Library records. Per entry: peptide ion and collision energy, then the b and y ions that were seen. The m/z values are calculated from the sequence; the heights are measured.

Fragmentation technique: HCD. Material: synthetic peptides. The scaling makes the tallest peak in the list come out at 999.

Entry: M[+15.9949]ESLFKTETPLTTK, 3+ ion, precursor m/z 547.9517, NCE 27
147.11, 80 = y1
248.16, 80 = y2
277.09, 260 = b2
280.18, 250 = y5++
330.70, 50 = y6++
349.21, 90 = y3
364.12, 80 = b3
376.69, 10 = b6++
427.21, 20 = b7++
445.75, 30 = y8++
462.29, 50 = y4
477.20, 40 = b4
491.73, 50 = b8++
509.79, 150 = y9++
559.34, 589 = y5
583.33, 250 = y10++
590.78, 20 = b10++
624.27, 60 = b5
639.87, 170 = y11++
660.39, 320 = y6
683.38, 999 = y12++
697.85, 20 = b12++
747.91, 290 = y13++
752.36, 20 = b6
789.44, 200 = y7
853.41, 20 = b7
890.48, 310 = y8
982.46, 30 = b8
1018.58, 50 = y9
1083.50, 20 = b9
1165.65, 20 = y10

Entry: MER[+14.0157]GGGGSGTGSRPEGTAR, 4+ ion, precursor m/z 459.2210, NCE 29
175.12, 50 = y1
344.51, 40 = y10+++
373.67, 20 = b8++
404.23, 50 = y4
431.21, 10 = b3
437.23, 130 = y8++
465.74, 999 = y9++
516.27, 400 = y10++
525.26, 170 = y17+++
544.78, 699 = y11++
568.28, 689 = y18+++
588.29, 130 = y12++
602.27, 70 = b6
616.80, 20 = y13++
630.32, 90 = y6
659.29, 250 = b7
702.33, 40 = y16++
746.33, 90 = b8
803.35, 80 = b9

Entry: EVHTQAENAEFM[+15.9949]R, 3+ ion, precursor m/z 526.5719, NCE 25
175.12, 70 = y1
229.12, 20 = b2
235.12, 100 = y3++
298.15, 30 = b5++
299.64, 30 = y4++
322.15, 130 = y2
333.66, 70 = b6++
335.15, 90 = y5++
366.18, 40 = b3
392.18, 110 = y6++
398.19, 130 = b7++
455.21, 240 = b8++
456.70, 10 = y7++
467.22, 20 = b4
469.22, 999 = y3
490.73, 270 = b9++
555.25, 30 = b10++
595.28, 150 = b5
598.27, 769 = y4
666.32, 320 = b6
669.30, 370 = y5
675.30, 30 = y11++
783.35, 410 = y6
795.36, 290 = b7
909.41, 190 = b8
912.39, 30 = y7
980.44, 90 = b9
1109.49, 20 = b10

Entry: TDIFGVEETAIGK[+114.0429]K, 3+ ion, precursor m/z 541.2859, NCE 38
147.11, 110 = y1
217.08, 509 = b2
330.17, 190 = b3
389.25, 440 = y2
446.27, 999 = y3
534.26, 60 = b5
559.36, 569 = y4
630.39, 390 = y5
633.32, 70 = b6
731.44, 340 = y6
762.37, 50 = b7
860.48, 170 = y7
989.53, 150 = y8
1145.62, 80 = y10

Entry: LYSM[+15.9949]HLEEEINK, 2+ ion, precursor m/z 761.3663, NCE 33
147.11, 350 = y1
261.16, 759 = y2
277.15, 190 = b2
364.19, 90 = b3
374.24, 160 = y3
503.28, 100 = y4
506.26, 210 = y8++
574.75, 50 = b9++
623.29, 100 = y10++
632.33, 110 = y5
648.28, 110 = b5
704.82, 120 = y11++
761.37, 999 = y6
874.45, 240 = y7
890.41, 90 = b7
1011.51, 250 = y8
1019.45, 120 = b8
1148.49, 240 = b9
1245.58, 80 = y10

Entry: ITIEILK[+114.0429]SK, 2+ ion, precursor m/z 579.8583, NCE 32
147.11, 90 = y1
215.14, 779 = b2
234.14, 170 = y2
328.22, 40 = b3
457.27, 230 = b4
472.79, 80 = y7++
476.28, 509 = y3
523.32, 40 = y8++
570.35, 80 = b5
589.37, 659 = y4
702.45, 729 = y5
831.49, 999 = y6
944.58, 869 = y7
1045.63, 470 = y8

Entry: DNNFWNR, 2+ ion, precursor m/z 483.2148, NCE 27
175.12, 180 = y1
230.08, 480 = b2
289.16, 509 = y2
311.66, 20 = y4++
344.12, 200 = b3
368.68, 30 = y5++
475.24, 999 = y3
491.19, 90 = b4
622.31, 579 = y4
677.27, 10 = b5
736.35, 599 = y5

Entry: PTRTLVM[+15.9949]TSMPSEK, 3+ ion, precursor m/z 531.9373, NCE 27
147.11, 360 = y1
199.11, 35 = b2
276.16, 244 = y2
285.17, 314 = b5++
334.71, 523 = b6++
408.23, 883 = b7++
456.26, 46 = b4
458.75, 186 = b8++
460.24, 906 = y4
463.70, 151 = y8++
502.27, 197 = b9++
569.34, 546 = b5
591.28, 407 = y5
668.41, 767 = b6
678.31, 662 = y6
698.35, 128 = y12++
748.88, 418 = y13++
779.36, 999 = y7
815.44, 163 = b7
926.40, 302 = y8
1134.56, 58 = b10

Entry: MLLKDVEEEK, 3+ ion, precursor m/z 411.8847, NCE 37
147.11, 519 = y1
245.13, 200 = b2
276.16, 460 = y2
405.20, 220 = y3
438.72, 190 = y7++
495.26, 50 = y8++
534.24, 340 = y4
633.31, 430 = y5
748.34, 999 = y6
876.43, 380 = y7
989.51, 80 = y8

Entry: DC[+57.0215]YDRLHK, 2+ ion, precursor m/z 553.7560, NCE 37
147.11, 769 = y1
276.06, 669 = b2
284.17, 290 = y2
397.26, 100 = y3
439.13, 70 = b3
480.70, 80 = b7++
496.24, 280 = y7++
553.36, 270 = y4
668.38, 460 = y5
710.26, 999 = b5
823.34, 559 = b6
831.45, 879 = y6
960.40, 480 = b7

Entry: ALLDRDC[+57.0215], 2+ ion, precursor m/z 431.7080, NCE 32
179.05, 20 = y1
185.13, 120 = b2
294.08, 40 = y2
339.65, 20 = y5++
450.18, 150 = y3
565.20, 360 = y4
678.29, 999 = y5
791.37, 60 = y6